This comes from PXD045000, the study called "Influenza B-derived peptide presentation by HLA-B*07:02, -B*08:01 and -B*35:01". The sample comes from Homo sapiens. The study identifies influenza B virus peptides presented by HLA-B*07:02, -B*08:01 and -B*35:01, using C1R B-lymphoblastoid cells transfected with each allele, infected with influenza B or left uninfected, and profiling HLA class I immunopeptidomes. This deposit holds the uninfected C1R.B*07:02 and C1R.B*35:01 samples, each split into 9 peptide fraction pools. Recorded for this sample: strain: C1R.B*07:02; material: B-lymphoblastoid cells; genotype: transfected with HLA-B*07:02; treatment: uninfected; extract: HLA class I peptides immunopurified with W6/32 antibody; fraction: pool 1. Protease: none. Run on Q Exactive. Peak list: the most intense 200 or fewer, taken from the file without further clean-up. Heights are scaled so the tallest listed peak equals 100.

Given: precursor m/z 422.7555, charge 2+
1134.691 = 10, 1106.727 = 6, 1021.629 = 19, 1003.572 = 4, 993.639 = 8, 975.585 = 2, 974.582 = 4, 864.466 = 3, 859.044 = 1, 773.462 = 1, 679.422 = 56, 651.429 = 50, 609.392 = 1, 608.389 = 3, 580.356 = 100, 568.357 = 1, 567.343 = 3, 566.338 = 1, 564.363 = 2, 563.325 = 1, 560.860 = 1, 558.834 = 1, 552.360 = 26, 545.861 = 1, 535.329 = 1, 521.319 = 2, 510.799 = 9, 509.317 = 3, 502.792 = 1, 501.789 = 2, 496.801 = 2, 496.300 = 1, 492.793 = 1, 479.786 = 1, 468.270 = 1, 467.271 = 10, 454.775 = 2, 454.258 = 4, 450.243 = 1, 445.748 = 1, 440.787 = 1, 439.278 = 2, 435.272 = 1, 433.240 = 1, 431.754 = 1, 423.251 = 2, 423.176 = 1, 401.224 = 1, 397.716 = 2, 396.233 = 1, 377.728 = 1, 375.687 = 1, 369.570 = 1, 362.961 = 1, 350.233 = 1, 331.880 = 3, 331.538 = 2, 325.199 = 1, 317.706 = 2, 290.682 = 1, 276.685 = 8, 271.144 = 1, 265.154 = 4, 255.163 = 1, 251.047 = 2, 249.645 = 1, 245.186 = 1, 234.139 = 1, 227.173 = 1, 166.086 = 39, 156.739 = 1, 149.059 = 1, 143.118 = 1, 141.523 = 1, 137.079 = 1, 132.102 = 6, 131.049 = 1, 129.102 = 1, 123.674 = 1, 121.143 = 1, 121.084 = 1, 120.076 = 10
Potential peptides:
1. APRAALVF, highly likely, 95%
Elemental formula: C40H65N11O9; Bonds covered: 6 of 7; Residues the ladder does not order: P2-R3
Peak annotations: y(1) at 166.09 | y(2) at 265.15 | y(7) at 773.46 | b(3) at 325.20 | b(4) at 396.23 | b(5) at 467.27 | b(5)^2 at 234.14 | b(6) at 580.36 | b(6)^2 at 290.68 | b(7) at 679.42 | b(5)-NH3 at 450.24 | b(6)-NH3 at 563.33 | a(5) at 439.28 | a(6) at 552.36 | a(7) at 651.43 | int. PRAAL at 509.32 | int. PRAALV at 608.39 | b(5) iso1 at 468.27 | int. PRAALV iso1 at 609.39